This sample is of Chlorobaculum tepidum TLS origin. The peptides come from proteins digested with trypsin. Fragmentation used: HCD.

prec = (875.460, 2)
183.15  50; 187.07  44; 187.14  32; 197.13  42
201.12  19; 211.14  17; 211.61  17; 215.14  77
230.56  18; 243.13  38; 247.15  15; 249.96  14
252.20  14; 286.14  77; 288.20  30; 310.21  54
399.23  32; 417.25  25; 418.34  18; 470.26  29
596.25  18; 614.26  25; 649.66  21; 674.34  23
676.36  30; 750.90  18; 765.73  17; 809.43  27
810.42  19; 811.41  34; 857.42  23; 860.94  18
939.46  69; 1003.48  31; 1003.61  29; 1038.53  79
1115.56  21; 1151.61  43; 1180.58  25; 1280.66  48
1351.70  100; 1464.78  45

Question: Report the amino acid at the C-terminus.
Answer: Arginine, i.e. R.

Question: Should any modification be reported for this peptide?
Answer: None.

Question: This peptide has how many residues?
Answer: 16 amino acid residues.

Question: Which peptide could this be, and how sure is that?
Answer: DAVIAELVQHAADELR, 99%

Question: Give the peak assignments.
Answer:
288.20 y2+
417.25 y3+
674.34 y6+
811.41 y7+
939.46 y8+
1038.53 y9+
1151.61 y10+
1280.66 y11+
1351.70 y12+
676.36 y12++
1464.78 y13+
187.07 b2+
286.14 b3+
399.23 b4+
470.26 b5+
809.43 y15-NH3++
215.14 int. EL-CO
243.13 int. EL

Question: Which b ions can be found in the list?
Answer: b2, b3, b4 and b5.

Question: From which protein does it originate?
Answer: Ferritin/DPS domain-containing protein (CT1328, Q8KCT3), residues 47 to 62.

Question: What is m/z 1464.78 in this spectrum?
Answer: m/z 1464.78, ion y13+, the last 13 residues (IAELVQHAADELR), charge 1+.

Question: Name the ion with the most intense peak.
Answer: The signal at m/z 1351.70 corresponds to y12+, namely the last 12 residues (AELVQHAADELR), charge 1+.